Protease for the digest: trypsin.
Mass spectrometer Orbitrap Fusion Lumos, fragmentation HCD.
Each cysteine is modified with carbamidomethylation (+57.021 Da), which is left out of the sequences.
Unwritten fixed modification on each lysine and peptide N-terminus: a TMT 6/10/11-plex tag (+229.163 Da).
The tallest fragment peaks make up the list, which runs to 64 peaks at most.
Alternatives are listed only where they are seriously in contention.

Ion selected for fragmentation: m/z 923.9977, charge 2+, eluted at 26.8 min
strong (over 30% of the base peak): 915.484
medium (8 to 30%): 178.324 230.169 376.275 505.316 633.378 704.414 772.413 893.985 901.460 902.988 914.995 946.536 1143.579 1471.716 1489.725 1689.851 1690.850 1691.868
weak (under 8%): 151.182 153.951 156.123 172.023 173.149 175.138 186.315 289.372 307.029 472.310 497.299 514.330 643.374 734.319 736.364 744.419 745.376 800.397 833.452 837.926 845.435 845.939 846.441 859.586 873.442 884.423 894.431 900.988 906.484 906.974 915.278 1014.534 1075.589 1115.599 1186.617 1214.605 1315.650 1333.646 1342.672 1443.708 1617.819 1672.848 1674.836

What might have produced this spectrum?
QREEEIEAQEK (0.99)

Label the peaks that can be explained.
{"230.17": "whole tag", "376.28": "y1", "497.30": "b2-NH3", "505.32": "y2", "514.33": "b2", "633.38": "y3", "643.37": "b3", "704.41": "y4", "736.36": "b10++", "744.42": "a4", "745.38": "y10++", "772.41": "b4", "833.45": "y5", "884.42": "b5-NH3", "901.46": "b5", "915.00": "precursor-H2O++", "915.48": "precursor-NH3++", "946.54": "y6", "1014.53": "b6", "1075.59": "y7", "1143.58": "b7", "1186.62": "y8-H2O", "1214.61": "b8", "1315.65": "y9-H2O", "1333.65": "y9", "1342.67": "b9", "1471.72": "b10"}

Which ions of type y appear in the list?
y1, y2, y3, y4, y5, y6, y7, y9 and y10.

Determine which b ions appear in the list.
b2, b3, b4, b5, b6, b7, b8, b9 and b10.

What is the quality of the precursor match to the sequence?
-1.6 ppm, based on a calculated m/z of 923.9992.

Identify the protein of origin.
DnaJ homolog subfamily C member 8 (DNAJC8, O75937), residues 191 to 201.